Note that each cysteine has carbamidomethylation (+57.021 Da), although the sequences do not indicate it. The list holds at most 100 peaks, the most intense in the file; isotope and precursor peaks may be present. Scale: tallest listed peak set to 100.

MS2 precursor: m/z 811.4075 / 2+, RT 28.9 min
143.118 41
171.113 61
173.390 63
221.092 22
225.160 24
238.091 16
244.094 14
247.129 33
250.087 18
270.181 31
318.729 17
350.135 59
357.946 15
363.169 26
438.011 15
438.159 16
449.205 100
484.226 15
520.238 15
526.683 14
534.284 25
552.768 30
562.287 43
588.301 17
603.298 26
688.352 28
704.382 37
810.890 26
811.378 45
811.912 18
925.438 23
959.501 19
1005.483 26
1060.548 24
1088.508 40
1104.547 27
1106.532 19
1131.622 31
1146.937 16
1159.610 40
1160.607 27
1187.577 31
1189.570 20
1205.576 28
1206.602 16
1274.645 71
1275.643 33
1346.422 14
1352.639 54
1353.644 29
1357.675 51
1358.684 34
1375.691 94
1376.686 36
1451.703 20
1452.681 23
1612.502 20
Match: AVVYDRPGTTVDTID
Conf.: almost certain
PTMs: none
Error: +0.6 ppm
Source protein: GTPase Der (der, A0A0D8FRW3)
Residues: 228-242
Termini: one end was not made by the enzyme
Order taken from the database: A1-V2, D5-R6, P7-T9, I14-D15
Marked peaks:
247.129 y2
1189.570 y11
1352.639 y12
1451.703 y13
171.113 b2
270.181 b3
704.382 b6
959.501 b9
1060.548 b10
1159.610 b11
1274.645 b12
1375.691 b13
688.352 b13²⁺
1357.675 b13-H2O
143.118 a2
1131.622 a11
1160.607 b11 13C
1275.643 b12 13C
1353.644 y12 13C
1358.684 b13-H2O 13C
1376.686 b13 13C

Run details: Sample from Ferrimicrobium acidiphilum DSM 19497. Cells lysed in 1% SDS with sonication, reduced with TCEP, alkylated with iodoacetamide, chloroform-methanol precipitated, trypsin digested, SepPak cleaned, basic reverse phase fractionated into 12 fractions; nano C18 LC on Orbitrap Fusion, DDA HCD. Experimental condition: run type: fraction series; strain: DSM 19497; material: cells; fraction: basic reverse phase fraction 04. Protease for the digest: trypsin. Run on Orbitrap Fusion, fragmented with HCD.